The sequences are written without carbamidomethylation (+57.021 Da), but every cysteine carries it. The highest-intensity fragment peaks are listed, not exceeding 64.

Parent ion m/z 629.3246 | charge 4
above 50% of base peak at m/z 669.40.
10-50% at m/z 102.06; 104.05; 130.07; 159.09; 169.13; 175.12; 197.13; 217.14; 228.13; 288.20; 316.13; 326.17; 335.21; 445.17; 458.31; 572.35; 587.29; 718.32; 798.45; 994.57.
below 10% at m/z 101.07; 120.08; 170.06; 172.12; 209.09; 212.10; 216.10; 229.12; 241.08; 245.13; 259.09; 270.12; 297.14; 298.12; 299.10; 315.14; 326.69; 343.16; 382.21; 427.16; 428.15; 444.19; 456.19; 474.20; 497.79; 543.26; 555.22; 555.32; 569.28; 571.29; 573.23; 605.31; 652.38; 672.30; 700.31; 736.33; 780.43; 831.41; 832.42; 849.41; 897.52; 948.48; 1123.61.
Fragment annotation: 175.12 y1 +R; 288.20 y2 +I; 458.31 y4 +GL; 572.35 y5 +N; 669.40 y6 +P; 335.21 y6^2; 798.45 y7 +E; 897.52 y8 +V; 994.57 y9 +P; 497.79 y9^2; 1123.61 y10 +E; 245.13 b2 +ML; 736.33 b7; 849.41 b8 +I; 948.48 b9 +V; 555.32 y5-NH3; 652.38 y6-NH3; 326.69 y6-NH3^2; 780.43 y7-H2O; 587.29 b6-H2O; 718.32 b7-H2O; 831.41 b8-H2O; 217.14 a2; 169.13 internal PV-CO; 197.13 internal PV; 212.10 internal PN; 228.13 internal VQ; 229.12 internal VE; 241.08 internal EE-H2O; 259.09 internal EE; 298.12 internal WE-H2O; 315.14 internal QW; 316.13 internal WE; 326.17 internal EPV; 382.21 internal PNGL; 427.16 internal WEE-H2O; 444.19 internal QWE; 445.17 internal WEE; 543.26 internal VQWE; 573.23 internal QWEE; 101.07 imm Q; 102.06 imm E; 104.05 imm M; 159.09 imm W
Proposed peptide: MLSATTMIVQWEEPVEPNGLIR [almost certain, 99%]
PTMs: none
Precursor mass error: +1.4 ppm
Cleavages seen: 13 of 21
Precursor neutral mass: 2513.269 Da

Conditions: Species in the dataset: Mus musculus and Rattus norvegicus. enzyme=trypsin.